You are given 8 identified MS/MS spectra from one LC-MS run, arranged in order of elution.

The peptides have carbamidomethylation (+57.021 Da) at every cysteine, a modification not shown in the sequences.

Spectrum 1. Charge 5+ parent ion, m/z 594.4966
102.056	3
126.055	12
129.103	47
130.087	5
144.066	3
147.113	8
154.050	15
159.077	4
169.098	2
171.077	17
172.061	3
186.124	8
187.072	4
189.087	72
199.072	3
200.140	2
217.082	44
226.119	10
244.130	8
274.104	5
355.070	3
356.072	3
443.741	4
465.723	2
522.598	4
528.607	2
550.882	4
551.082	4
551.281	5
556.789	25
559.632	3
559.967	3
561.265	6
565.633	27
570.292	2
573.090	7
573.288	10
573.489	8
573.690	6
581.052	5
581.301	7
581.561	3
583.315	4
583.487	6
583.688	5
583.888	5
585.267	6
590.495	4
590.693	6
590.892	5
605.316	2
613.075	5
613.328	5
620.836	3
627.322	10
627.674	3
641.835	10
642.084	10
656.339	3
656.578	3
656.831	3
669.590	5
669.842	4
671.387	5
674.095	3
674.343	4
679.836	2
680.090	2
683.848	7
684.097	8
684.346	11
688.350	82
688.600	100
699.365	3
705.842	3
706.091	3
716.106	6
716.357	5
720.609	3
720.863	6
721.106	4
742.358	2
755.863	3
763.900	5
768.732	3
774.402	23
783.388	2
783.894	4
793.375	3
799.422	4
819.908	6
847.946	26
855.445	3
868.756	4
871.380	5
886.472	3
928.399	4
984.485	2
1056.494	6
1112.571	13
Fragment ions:
Imm-E 102.06
y1-H2O 129.10
y1-NH3 130.09
y1 147.11
a2 189.09
b2-H2O 199.07
b2 217.08
b3 274.10
y8++ 443.74
y26^5 550.88
y26^5 M+1 551.08
y26^5 M+2 551.28
y10++ 556.79
y16+++ 565.63
p-H2O^5 590.50
p-NH3^5 590.69
p-NH3^5 M+1 590.89
y11++ 620.84
y6 671.39
y20+++ 699.37
y14++ 763.90
y22+++ 774.40
y15++ 799.42
y16++ 847.95
y24+++ 855.45
b8 871.38
y8 886.47
y10 1112.57
Best hit: SEGEDKPQSEGKPASQAKPESQPRAAEK selected as M+2 (confidence 90%)
Mods: none
Calculated mass: 2965.4377 Da
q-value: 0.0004
Protein's organism: Homo sapiens
Order not shown by the fragments: S1-E2, D5-K6, P7-Q8, S9-K12, S15-A17, P19-E20, S21-Q22, P23-E27

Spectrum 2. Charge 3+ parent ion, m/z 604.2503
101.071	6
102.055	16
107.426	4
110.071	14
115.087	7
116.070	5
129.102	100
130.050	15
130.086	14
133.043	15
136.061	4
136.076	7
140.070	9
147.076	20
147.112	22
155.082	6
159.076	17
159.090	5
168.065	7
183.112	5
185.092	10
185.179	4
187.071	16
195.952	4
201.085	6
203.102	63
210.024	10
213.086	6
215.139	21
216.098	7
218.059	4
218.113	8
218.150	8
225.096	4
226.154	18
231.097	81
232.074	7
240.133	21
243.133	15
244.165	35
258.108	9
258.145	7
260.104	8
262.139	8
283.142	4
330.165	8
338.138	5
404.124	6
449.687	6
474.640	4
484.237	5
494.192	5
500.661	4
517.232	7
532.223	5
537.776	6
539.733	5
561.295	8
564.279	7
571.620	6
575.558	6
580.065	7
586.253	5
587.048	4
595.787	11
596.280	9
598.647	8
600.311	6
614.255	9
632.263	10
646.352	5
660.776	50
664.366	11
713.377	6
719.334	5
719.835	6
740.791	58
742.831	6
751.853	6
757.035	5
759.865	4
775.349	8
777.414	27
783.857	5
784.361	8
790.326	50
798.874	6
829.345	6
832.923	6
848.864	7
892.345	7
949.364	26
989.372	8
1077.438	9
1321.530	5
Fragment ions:
Imm-E 102.06
y1-H2O 129.10
y1-NH3 130.09
Imm-C(cam) 133.04
y1 147.11
a2 203.10
b2-H2O 213.09
y2-H2O 226.15
b2 231.10
y2 244.17
b3 330.17
internal-CGGE 404.12
y11++ 632.26
y12++ 660.78
y13++ 740.79
y14++ 790.33
y7 892.35
y8 949.36
Best hit: TEVCGGEKGPCCACPK selected as M+1 (confidence 99%)
Mods: only the fixed ones
Calculated mass: 1808.7314 Da
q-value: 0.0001
Protein's organism: Homo sapiens
Order not shown by the fragments: T1-E2, G6-K8, P10-C14

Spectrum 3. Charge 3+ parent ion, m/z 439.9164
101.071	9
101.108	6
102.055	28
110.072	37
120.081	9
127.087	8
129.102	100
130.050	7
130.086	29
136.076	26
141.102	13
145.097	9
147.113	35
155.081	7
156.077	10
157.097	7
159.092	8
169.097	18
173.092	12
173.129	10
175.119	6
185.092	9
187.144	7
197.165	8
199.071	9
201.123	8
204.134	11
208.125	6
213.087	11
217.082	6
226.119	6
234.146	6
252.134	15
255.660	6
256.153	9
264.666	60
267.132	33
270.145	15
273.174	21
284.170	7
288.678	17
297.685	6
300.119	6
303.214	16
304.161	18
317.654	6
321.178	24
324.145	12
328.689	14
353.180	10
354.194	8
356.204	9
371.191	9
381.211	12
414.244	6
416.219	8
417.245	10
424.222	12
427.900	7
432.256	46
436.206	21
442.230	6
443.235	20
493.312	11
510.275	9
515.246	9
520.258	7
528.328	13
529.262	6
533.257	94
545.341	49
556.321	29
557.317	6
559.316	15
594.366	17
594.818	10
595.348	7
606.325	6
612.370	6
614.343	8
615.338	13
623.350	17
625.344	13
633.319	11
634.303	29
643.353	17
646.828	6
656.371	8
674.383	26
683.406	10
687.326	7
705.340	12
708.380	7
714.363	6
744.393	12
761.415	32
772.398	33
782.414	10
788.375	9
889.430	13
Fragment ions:
Imm-Q 101.07
Imm-K 101.11
Imm-E 102.06
y1-H2O 129.10
y1-NH3 130.09
y1 147.11
y4++ 273.17
y2 303.21
y5-H2O++ 328.69
b3 356.20
y6++ 381.21
y3-H2O 414.24
y3 432.26
b4 443.24
a5 528.33
y4 545.34
b5 556.32
y9++ 559.32
y10-H2O++ 614.34
y10++ 623.35
b6-H2O 625.34
b6 643.35
y5-H2O 656.37
y5 674.38
y6-NH3 744.39
y6 761.42
b7 772.40
Best hit: AQRSLSEIERK selected as M+1 (confidence 99%)
Mods: none
Calculated mass: 1315.7208 Da
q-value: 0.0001
Protein's organism: Homo sapiens
Order not shown by the fragments: none

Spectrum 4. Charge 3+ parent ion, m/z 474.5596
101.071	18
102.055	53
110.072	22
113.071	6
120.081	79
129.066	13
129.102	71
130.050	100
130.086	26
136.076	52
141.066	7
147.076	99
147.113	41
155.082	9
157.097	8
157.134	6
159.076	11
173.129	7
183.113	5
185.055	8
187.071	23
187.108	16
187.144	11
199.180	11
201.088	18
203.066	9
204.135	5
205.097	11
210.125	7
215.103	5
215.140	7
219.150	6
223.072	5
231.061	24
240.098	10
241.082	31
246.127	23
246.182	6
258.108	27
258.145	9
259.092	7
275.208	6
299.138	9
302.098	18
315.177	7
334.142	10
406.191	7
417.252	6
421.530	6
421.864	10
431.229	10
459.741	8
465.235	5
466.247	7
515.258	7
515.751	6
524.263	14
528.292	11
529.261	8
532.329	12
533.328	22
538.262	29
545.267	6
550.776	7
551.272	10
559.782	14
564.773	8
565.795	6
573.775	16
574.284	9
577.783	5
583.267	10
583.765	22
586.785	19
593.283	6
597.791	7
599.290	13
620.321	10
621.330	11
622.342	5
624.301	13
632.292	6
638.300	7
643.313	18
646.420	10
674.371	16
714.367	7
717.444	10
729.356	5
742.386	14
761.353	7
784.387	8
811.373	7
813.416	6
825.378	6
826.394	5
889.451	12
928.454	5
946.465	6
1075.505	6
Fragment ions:
Imm-Q 101.07
Imm-E 102.06
Imm-F 120.08
y1-H2O 129.07
y1-NH3 130.05
y1 147.08
y2-H2O 258.11
y2-NH3 259.09
internal-FGE 334.14
b8-NH3++ 465.24
b4 528.29
b9-H2O++ 529.26
b9++ 538.26
b10-H2O++ 564.77
b10++ 573.78
b11++ 638.30
b5 643.31
b6 742.39
y7-H2O 761.35
b7 889.45
b8-H2O 928.45
b8 946.47
b9 1075.51
Best hit: RKQN(+0.98)DVFGEAEQ (confidence 85%) / RKQ(+0.98)NDVFGEAEQ (confidence 10%)
The fragments leave the site open.
Mods: deamidation on N4
Calculated mass: 1420.6583 Da
Protein's organism: Homo sapiens
Order not shown by the fragments: R1-N4

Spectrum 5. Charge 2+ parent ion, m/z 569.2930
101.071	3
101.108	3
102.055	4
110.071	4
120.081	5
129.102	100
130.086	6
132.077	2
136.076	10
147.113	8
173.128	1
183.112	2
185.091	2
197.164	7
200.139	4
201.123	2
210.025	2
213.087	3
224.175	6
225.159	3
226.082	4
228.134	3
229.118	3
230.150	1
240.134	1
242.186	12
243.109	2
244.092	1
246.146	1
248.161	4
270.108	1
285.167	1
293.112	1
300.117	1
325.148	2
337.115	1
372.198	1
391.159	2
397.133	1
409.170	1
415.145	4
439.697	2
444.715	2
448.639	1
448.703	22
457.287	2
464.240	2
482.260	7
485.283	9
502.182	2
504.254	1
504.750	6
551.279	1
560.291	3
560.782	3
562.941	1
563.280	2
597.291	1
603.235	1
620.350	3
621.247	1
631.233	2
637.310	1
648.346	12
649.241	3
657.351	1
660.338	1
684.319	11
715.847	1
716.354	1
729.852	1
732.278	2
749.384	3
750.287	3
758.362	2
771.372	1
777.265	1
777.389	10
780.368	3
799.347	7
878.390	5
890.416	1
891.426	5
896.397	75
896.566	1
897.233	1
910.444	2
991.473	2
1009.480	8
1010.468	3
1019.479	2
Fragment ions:
a1 101.11
Imm-F 120.08
y1-H2O 129.10
y1-NH3 130.09
y1 147.11
internal-PD-CO 185.09
internal-PD 213.09
b2-H2O 224.18
b2-NH3 225.16
y2-H2O 230.15
b2 242.19
y2 248.16
internal-PDS 300.12
internal-PDSN(+0.98) 415.15
y8-H2O++ 439.70
y8++ 448.70
y4 482.26
p-H2O++ 560.29
p-NH3++ 560.78
y5 597.29
internal-PDSN(+0.98)SF 649.24
y6 684.32
y7 799.35
y8-H2O 878.39
b8 890.42
y8 896.40
b9 991.47
y9 1009.48
Best hit: KLPDSN(+0.98)SFTK (confidence 98%)
Mods: deamidation on N6
Calculated mass: 1136.5714 Da
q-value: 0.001
Protein's organism: Homo sapiens
Order not shown by the fragments: S7-F8

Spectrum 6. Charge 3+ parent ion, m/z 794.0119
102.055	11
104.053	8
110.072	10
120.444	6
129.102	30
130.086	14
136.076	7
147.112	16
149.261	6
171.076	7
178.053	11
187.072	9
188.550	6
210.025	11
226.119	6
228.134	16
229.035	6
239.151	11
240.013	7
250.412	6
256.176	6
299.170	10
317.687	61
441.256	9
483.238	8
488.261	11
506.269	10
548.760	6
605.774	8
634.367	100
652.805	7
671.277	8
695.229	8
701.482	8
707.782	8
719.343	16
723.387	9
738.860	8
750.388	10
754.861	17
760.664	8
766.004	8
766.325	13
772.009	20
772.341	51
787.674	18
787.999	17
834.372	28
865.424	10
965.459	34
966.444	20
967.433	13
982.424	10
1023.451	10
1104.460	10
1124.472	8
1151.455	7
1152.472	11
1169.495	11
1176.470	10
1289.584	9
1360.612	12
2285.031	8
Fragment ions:
Imm-E 102.06
Imm-M 104.05
y1-H2O 129.10
y1-NH3 130.09
Imm-Y 136.08
y1 147.11
internal-GE 187.07
b2-NH3 239.15
b2 256.18
y5++ 317.69
b4 441.26
y8++ 483.24
internal-PRSF 488.26
y9++ 548.76
y10++ 605.77
y5 634.37
b6 719.34
b7 834.37
y8 965.46
Best hit: VRGQYDDM(+15.99)GENMTDDPRSFK selected as M+3 (confidence 85%)
Mods: oxidation on M8
Calculated mass: 2376.0111 Da
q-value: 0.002
Protein's organism: Homo sapiens
Order not shown by the fragments: V1-R2, G3-Q4, Y5-D6, M8-E10, T13-D15, P16-F19

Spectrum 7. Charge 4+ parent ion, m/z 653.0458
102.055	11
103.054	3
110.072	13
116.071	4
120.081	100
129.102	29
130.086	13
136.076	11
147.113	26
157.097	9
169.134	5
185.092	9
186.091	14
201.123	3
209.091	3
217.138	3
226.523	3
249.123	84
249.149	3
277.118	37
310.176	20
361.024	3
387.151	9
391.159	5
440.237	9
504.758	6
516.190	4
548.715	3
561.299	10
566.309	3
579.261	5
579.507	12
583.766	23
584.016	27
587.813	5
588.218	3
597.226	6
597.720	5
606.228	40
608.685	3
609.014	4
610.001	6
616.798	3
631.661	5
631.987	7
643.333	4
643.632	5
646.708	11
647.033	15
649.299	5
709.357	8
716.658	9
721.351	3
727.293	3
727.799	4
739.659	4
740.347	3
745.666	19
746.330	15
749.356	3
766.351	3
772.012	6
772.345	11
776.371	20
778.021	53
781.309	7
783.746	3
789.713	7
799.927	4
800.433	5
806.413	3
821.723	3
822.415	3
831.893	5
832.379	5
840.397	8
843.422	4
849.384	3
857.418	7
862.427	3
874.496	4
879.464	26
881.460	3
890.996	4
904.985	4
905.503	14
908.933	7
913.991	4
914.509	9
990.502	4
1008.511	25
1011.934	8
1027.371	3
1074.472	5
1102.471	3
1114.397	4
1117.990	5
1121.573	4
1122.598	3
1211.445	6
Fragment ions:
Imm-E 102.06
Imm-H 110.07
Imm-F 120.08
y1-H2O 129.10
y1-NH3 130.09
Imm-Y 136.08
y1 147.11
internal-PS-CO 157.10
internal-PS 185.09
a2 249.12
b2 277.12
y2 310.18
internal-PSSD 387.15
y7++ 440.24
y8++ 504.76
internal-PSSDE 516.19
b10-H2O++ 548.72
y9++ 561.30
y21++++ 583.77
y21++++ M+1 584.02
y17+++ 649.30
y5 709.36
y19+++ 716.66
y20+++ 745.67
y14++ 776.37
y21+++ 778.02
y15-NH3++ 831.89
y15++ 840.40
y7-NH3 862.43
y7 879.46
y16++ 908.93
y8-H2O 990.50
y8 1008.51
y19++ 1074.47
y20++ 1117.99
Best hit: FEPSSDEHQGGSNDIEGINREYK selected as M+1 (confidence 99%)
Mods: none
Calculated mass: 2607.1474 Da
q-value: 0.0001
Protein's organism: Homo sapiens
Order not shown by the fragments: F1-E2, S5-D6, G10-D14, G17-I18, N19-E21

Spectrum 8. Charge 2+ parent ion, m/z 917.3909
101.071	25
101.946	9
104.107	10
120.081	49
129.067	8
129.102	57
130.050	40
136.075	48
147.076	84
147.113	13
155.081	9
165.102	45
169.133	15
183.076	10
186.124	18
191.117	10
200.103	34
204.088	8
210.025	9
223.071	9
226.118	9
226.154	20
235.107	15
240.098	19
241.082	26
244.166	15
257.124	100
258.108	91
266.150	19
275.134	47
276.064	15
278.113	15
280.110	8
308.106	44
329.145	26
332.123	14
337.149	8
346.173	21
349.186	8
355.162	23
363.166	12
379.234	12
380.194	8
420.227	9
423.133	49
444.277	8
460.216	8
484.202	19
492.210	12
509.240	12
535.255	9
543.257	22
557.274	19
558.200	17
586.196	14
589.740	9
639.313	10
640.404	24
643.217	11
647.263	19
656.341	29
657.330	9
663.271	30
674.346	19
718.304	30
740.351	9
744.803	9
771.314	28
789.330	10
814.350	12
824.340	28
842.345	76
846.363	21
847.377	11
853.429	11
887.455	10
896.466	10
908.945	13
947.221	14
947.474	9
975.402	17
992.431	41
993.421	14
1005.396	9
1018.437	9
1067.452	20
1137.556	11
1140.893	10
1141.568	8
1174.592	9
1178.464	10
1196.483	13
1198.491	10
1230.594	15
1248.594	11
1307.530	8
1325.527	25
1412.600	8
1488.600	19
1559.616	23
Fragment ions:
Imm-Q 101.07
Imm-F 120.08
y1-H2O 129.07
y1-NH3 130.05
Imm-Y 136.08
y1 147.08
internal-PG 155.08
internal-GK 186.12
internal-AQ 200.10
internal-APG 226.12
internal-YA 235.11
y2-H2O 257.12
y2-NH3 258.11
y2 275.13
internal-CD 276.06
a2 280.11
b2 308.11
y3-NH3 329.15
y3 346.17
internal-YGK 349.19
internal-PGAE 355.16
internal-YAQ 363.17
internal-YGKA 420.23
b3 423.13
internal-PGAEE 484.20
y4-NH3 492.21
y4 509.24
a4 558.20
b4 586.20
b11-H2O++ 589.74
b5 643.22
internal-PGAEEY 647.26
b12++ 663.27
b13++ 744.80
b6 771.31
a7 814.35
b7-H2O 824.34
b7 842.35
y9-NH3 975.40
y9 992.43
b10 1067.45
b11 1196.48
y12-H2O 1230.59
y12 1248.59
b12-H2O 1307.53
b12 1325.53
b13 1488.60
b14 1559.62
Best hit: FCDYGKAPGAEEYAQQ (confidence 99%)
Mods: only the fixed ones
Calculated mass: 1832.7676 Da
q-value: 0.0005
Protein's organism: Homo sapiens
Order not shown by the fragments: F1-C2, P8-A10

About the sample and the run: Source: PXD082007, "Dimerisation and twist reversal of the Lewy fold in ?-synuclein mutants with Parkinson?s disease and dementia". Taxonomy: Homo sapiens. Conditions of this sample: material: brain; extract: sarkosyl-insoluble fraction; clinical group: Parkinson's disease; method: label-free LC-MS/MS, Q Exactive Plus. Enzymatic digestion was performed using trypsin. The data were collected using HCD fragmentation.